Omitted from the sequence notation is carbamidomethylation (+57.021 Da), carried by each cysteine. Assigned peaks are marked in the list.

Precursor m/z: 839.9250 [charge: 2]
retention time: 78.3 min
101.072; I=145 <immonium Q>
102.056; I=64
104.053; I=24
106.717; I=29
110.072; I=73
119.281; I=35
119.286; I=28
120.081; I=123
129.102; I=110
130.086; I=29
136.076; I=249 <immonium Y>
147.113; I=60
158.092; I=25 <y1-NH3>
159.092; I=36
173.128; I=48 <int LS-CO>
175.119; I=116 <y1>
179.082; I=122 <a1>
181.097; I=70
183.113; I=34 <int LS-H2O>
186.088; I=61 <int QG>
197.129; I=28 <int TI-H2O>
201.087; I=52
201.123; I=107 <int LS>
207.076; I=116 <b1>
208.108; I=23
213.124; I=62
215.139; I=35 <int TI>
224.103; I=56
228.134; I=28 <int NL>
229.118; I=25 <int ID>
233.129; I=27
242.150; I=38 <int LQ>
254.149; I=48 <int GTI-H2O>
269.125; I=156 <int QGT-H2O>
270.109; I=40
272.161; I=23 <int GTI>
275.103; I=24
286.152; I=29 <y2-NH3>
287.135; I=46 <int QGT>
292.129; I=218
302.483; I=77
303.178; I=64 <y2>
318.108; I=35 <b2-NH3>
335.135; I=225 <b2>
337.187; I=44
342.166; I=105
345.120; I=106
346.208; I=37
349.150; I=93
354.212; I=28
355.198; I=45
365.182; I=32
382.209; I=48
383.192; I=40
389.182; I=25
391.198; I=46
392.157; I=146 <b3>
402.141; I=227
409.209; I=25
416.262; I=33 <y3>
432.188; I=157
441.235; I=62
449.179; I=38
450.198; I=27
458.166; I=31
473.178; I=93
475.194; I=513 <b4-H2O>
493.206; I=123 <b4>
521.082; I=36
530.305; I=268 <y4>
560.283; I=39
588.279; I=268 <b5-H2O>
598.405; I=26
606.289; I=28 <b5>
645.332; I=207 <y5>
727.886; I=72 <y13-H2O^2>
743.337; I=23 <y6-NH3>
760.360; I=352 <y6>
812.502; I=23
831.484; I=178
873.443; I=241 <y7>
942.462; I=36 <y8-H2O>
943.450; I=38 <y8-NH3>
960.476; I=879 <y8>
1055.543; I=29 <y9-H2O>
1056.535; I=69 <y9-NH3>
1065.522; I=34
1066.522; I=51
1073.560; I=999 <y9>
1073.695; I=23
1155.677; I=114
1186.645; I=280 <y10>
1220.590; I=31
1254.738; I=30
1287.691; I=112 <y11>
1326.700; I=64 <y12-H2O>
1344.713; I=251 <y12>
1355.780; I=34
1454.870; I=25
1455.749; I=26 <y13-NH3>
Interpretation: (carb)-YQGTILSIDDNLQR, probability 90%
Modified residues: carbamylation on the N-terminus
Chemical formula: C71H115N21O26
Matched intensity: 68%
Cleavages seen: 13 of 13
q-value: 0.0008
Protein: Desmoglein-1 (DSG1, Q02413)
Neutral mass: 1677.835 Da

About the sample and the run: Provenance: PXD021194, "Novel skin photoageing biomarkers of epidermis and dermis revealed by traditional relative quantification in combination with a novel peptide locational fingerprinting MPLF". This sample is of Homo sapiens origin. Recorded for this sample: material: skin epidermis. The protease used was trypsin. Instrument: Q Exactive; fragmentation: HCD.